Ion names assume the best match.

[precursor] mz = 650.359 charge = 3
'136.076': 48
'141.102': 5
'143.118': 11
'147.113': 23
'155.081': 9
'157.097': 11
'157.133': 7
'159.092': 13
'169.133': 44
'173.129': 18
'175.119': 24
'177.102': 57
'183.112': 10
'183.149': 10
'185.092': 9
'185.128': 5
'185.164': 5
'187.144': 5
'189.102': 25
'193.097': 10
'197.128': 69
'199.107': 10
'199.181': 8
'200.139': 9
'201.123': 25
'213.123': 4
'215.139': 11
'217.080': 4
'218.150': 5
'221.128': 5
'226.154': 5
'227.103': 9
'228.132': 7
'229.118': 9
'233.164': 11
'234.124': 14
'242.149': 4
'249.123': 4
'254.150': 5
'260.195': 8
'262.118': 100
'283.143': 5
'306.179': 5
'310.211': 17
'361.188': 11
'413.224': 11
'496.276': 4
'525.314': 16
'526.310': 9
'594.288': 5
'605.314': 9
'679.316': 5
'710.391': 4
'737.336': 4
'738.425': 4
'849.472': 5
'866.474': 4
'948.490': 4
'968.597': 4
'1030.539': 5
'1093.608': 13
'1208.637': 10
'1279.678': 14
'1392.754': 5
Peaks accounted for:
147.113	y(1)
218.150	y(2)
525.314	y(5)
738.425	y(7)
1093.608	y(11)
1208.637	y(12)
1279.678	y(13)
1392.754	y(14)
262.118	b(2)
361.188	b(3)
200.139	y(2)-H2O
201.123	y(2)-NH3
177.102	a(1)
234.124	a(2)
228.132	internal-GGI
254.150	internal-GVP
310.211	internal-PVI
496.276	internal-PVIAD
Peptide call: (cam)-FGVPVIADGGIQNVGHIAK
Certainty: 70%
Neutral mass: 1948.055 Da

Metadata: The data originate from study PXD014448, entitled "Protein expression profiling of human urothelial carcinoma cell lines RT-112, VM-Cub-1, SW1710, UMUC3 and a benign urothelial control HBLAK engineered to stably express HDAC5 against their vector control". Sample: Homo sapiens. Sample details: strain: UM-UC-3; material: cultured cells; genotype: HDAC5 overexpression (lentiviral); health: urothelial carcinoma; medium: DMEM GlutaMAX with 10% fetal calf serum. The digesting enzyme was trypsin. Instrument and fragmentation method: Q Exactive, HCD.